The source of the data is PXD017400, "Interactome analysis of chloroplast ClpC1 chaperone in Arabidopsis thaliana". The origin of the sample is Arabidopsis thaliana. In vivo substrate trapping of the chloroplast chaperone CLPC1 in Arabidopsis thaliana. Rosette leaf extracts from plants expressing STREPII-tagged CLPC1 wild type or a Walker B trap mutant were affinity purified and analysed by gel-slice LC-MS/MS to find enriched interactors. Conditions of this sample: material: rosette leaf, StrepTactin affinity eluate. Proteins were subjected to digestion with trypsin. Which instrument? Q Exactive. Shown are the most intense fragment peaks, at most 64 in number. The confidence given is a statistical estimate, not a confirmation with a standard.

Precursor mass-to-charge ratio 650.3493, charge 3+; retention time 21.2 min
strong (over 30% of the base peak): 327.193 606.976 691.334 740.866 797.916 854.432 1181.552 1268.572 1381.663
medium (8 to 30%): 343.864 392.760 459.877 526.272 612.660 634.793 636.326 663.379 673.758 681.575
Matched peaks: 1268.572 [y10], 740.866 [y12++], 691.334 [y11++], 854.432 [y14++], 1381.663 [y11], 1181.552 [y9], 634.793 [y10++], 612.660 [y15+++]
Candidates, best first: {"IKNIVISFEEQKEESR": "probable"}
PTMs: none | Chemical formula: C85H141N23O29 | Error: -0.2 ppm | Intensity explained: 66% | From protein: Small ribosomal subunit protein uS15c (rps15, P56805) | Position in protein: 2-17 | Species: Arabidopsis thaliana | Neutral mass: 1948.026 Da